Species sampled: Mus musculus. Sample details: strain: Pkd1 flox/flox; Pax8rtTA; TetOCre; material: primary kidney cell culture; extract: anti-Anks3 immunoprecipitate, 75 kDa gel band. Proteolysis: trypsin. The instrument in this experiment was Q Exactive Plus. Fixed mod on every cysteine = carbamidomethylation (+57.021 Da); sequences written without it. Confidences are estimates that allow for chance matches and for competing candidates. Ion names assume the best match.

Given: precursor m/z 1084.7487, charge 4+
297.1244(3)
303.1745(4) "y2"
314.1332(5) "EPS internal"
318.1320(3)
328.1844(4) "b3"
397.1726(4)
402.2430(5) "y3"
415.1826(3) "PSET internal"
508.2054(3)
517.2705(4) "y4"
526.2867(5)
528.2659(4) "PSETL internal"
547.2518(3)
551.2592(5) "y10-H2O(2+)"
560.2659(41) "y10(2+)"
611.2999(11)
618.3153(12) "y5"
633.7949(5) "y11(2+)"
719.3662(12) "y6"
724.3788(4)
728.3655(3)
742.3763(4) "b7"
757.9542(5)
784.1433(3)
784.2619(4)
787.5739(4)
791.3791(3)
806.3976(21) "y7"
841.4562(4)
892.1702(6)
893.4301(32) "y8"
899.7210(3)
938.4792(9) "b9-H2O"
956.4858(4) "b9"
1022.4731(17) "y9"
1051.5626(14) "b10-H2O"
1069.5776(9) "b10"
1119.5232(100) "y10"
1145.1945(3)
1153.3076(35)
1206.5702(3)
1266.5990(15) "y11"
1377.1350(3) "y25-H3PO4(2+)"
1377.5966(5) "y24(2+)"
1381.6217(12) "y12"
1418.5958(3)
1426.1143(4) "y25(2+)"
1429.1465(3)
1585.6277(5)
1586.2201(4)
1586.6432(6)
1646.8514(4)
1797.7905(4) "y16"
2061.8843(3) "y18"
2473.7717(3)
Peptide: VVEPSETLTIVSETPTEVHPEPS[+79.9663]PSTMDFPESSTTDVQR, probability 65% or VVEPSETLTIVSETPT[+79.9663]EVHPEPSPSTMDFPESSTTDVQR, probability 5% or VVEPSETLTIVSET[+79.9663]PTEVHPEPSPSTMDFPESSTTDVQR, probability 5%
The doubt is over which residue is modified.
Neutral mass: 4334.966 Da